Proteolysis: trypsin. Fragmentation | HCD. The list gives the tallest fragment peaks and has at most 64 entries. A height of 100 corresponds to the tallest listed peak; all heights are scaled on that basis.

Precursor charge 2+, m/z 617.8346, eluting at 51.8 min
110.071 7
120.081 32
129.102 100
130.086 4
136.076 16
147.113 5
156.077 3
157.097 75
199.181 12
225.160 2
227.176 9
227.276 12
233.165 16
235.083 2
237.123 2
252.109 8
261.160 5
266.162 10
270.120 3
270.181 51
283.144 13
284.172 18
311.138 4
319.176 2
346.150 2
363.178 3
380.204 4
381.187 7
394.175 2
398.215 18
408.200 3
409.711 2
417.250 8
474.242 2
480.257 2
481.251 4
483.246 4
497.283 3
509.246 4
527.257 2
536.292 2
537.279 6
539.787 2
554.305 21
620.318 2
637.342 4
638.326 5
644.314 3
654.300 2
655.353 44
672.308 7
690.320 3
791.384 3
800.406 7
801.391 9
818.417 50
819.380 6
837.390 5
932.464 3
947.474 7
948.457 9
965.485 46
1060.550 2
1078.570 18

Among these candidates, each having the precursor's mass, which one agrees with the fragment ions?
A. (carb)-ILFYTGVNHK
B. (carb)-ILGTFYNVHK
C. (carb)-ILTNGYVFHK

Pick A, (carb)-ILFYTGVNHK.

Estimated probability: 90%
Marked peaks: 110.071: immonium H, 120.081: immonium F, 129.102: a1, 130.086: y1-NH3, 136.076: immonium Y, 147.113: y1, 157.097: b1, 233.165: LF-CO internal, 252.109: NH internal, 261.160: LF internal, 266.162: y2-H2O, 270.181: b2, 283.144: FY-CO internal, 284.172: y2, 311.138: FY internal, 319.176: y6-H2O^2, 380.204: y3-H2O, 381.187: y3-NH3, 398.215: y3, 408.200: GVNH internal, 409.711: y7^2, 417.250: b3, 474.242: y8-H2O^2, 480.257: y4-NH3, 483.246: y8^2, 497.283: y4, 537.279: y5-NH3, 539.787: y9^2, 554.305: y5, 637.342: y6-H2O, 638.326: y6-NH3, 655.353: y6, 800.406: y7-H2O, 801.391: y7-NH3, 818.417: y7, 947.474: y8-H2O, 948.457: y8-NH3, 965.485: y8, 1060.550: y9-H2O, 1078.570: y9